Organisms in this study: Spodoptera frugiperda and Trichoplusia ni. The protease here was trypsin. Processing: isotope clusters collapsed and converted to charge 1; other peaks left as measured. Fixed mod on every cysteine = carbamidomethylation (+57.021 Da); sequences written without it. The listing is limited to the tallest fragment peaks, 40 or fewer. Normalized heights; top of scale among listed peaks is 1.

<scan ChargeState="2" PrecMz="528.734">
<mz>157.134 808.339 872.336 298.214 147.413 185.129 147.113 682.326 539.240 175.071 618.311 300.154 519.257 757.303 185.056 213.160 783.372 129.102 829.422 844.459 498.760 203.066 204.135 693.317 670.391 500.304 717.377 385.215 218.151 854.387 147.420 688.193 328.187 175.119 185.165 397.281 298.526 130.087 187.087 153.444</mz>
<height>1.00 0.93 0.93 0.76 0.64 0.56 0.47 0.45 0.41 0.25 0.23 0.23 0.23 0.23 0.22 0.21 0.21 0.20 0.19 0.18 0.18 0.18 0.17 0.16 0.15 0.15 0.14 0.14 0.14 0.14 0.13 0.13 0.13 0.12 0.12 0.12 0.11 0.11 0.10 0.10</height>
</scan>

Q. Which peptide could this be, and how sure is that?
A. ALDAM[Oxidation]GCFR [probable]

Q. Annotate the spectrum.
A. 157.134 -> a2, 175.119 -> y1, 185.129 -> b2, 300.154 -> b3, 539.240 -> y4, 693.317 -> y6-64, 757.303 -> y6, 808.339 -> y7-64, 872.336 -> y7

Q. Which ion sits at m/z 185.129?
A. The ion b2 accounts for m/z 185.129: the first 2 residues (AL), charge 1+.

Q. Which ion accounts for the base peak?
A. For m/z 157.134, the assignment is a2: the first 2 residues (AL), charge 1+, minus CO.

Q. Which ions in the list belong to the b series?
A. b2 and b3.

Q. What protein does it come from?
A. 5E5 antigen isoform X1 (LOC118280438, A0A9R0E2V6, Spodoptera frugiperda), residues 101 to 109 (shared; other genes: 1).